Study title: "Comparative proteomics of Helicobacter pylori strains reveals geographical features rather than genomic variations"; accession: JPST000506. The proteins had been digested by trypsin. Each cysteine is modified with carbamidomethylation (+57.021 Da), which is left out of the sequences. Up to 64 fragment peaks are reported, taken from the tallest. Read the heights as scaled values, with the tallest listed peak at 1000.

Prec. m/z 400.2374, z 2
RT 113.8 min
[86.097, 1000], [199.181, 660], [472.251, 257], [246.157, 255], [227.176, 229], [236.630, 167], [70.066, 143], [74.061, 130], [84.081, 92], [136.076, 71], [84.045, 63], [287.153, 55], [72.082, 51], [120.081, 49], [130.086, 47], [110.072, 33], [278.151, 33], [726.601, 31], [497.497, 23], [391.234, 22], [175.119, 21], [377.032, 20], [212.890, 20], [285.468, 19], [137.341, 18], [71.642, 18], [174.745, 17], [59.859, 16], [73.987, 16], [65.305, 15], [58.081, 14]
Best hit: LLTPEAR (medium, 70%); alternatively something unlisted (very low, 30%)
Peak identities: 70.066 (imm P), 74.061 (imm T), 84.045 (imm E-H2O), 86.097 (imm L/I), 175.119 (y1), 199.181 (a2), 227.176 (b2), 236.630 (y4^2+), 246.157 (y2), 278.151 (y5-H2O^2+), 287.153 (y5^2+), 391.234 (precursor-H2O^2+), 472.251 (y4)